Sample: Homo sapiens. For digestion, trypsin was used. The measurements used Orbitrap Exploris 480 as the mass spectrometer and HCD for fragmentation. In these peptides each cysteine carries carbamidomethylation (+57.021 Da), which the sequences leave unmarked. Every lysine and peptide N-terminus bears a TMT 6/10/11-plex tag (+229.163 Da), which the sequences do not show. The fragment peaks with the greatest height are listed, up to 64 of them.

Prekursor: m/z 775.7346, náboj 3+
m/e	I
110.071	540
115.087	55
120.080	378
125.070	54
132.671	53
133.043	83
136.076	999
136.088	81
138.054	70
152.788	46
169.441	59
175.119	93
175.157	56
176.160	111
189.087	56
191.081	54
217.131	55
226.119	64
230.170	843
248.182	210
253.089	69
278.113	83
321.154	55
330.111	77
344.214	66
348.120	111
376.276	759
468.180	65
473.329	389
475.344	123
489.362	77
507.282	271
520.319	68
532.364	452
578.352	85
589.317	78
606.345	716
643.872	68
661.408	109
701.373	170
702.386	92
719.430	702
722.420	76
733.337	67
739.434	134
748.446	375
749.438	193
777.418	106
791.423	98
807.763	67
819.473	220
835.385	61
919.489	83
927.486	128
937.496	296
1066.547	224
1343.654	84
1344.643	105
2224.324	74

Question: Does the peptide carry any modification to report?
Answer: Yes. Modification(s): dioxidation on W5.

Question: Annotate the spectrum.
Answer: y1 at 376.276; y2 at 475.344; y3 at 532.364; y4 at 661.408; y5 at 748.446; y6 at 819.473; b1 at 344.214; b2 at 507.282; b3 at 606.345; b4 at 719.430; b5 at 937.496; b6 at 1066.547; b9 at 1343.654; b3-NH3 at 589.317; b5-H2O at 919.489; a3 at 578.352; int YGG at 278.113; int W(diox)E-H2O at 330.111; int W(diox)E at 348.120; immonium Y at 136.076; cleaved tag at 230.170

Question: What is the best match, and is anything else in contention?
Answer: NYVLW(diox)EYGGYASEGVK
Confidence: high

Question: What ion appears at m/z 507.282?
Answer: m/z 507.282: b2, the first 2 residues (NY), charge 1+.